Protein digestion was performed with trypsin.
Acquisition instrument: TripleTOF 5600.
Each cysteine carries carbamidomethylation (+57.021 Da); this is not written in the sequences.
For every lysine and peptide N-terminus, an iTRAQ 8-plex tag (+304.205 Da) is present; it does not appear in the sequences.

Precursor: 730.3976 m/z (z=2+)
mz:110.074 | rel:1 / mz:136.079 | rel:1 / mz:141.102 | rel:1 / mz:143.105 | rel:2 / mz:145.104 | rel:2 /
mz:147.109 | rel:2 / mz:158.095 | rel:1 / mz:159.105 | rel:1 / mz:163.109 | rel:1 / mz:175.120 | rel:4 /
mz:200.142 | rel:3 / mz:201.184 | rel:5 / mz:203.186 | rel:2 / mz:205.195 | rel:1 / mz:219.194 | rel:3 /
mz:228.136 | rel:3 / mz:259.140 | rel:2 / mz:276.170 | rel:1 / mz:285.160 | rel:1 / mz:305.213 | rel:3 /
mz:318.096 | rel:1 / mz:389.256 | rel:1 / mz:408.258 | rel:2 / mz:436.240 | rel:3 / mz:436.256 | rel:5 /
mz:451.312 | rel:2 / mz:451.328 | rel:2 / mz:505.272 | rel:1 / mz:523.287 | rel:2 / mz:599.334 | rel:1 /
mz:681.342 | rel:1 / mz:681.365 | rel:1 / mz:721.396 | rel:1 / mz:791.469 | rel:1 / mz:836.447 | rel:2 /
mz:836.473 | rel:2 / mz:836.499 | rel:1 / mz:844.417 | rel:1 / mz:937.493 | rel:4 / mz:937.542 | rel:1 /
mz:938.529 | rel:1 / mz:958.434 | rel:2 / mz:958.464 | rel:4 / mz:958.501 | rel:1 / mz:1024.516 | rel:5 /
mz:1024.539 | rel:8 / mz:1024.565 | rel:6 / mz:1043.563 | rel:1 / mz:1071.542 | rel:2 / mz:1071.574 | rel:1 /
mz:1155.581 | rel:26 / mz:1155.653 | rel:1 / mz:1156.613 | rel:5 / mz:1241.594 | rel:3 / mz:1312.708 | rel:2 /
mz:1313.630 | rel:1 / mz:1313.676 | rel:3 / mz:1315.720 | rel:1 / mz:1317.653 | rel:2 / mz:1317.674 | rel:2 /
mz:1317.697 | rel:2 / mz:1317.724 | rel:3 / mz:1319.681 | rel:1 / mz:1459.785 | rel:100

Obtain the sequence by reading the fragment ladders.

Neutral precursor mass: 1458.781 Da, from m/z 730.3976 at charge 2+.

Series: y; read from: C-terminus; start: water plus a proton (19.018):
y1 175.120: +156.102 = R
y2 276.170: +101.050 = T
y3 389.256: +113.086 = L/I
y? 836.473: +447.217 = a gap that this step does not resolve
y? 1024.539: +188.066 = a gap that fits G + M, or S + T (order open)
Between the last y ion and the whole peptide (MH+): 435.25 = M with the terminal +304.21

b ladder, starting at 1.007 for a proton, read from the N-terminus:
b1 436.256: +435.249 = M with the terminal +304.21
b2 523.287: +87.031 = S
b4 681.365: +158.078 = a gap that fits A + S, or G + T (order open)
b5 844.417: +163.052 = Y
b6 958.464: +114.047 = N
b7 1071.542: +113.078 = L/I
Step from the final b ion to the whole peptide (MH+ - H2O): 370.24 = a gap that this step does not resolve

Joining the ladders at b 523.287 and y 836.473: 101.04 = T
Joining the ladders at b 681.365 and y 836.473: 57.04 = G

For the matched peptide, MSTGYNILTR, the calculated mass is 1458.781 Da. The masses do not tell L from I, so that choice is not read from the ladders.

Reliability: almost certain
Peaks accounted for: 158.10 is y1-NH3 | 175.12 is y1 | 259.14 is y2-NH3 | 276.17 is y2 | 305.21 is tag ion | 389.26 is y3 | 408.26 is a1 | 436.26 is b1 | 505.27 is b2-H2O | 523.29 is b2 | 681.37 is b4 | 721.40 is prec-H2O++ | 836.47 is y7 | 844.42 is b5 | 937.49 is y8 | 958.46 is b6 | 1024.54 is y9 | 1071.54 is b7 | 1459.79 is prec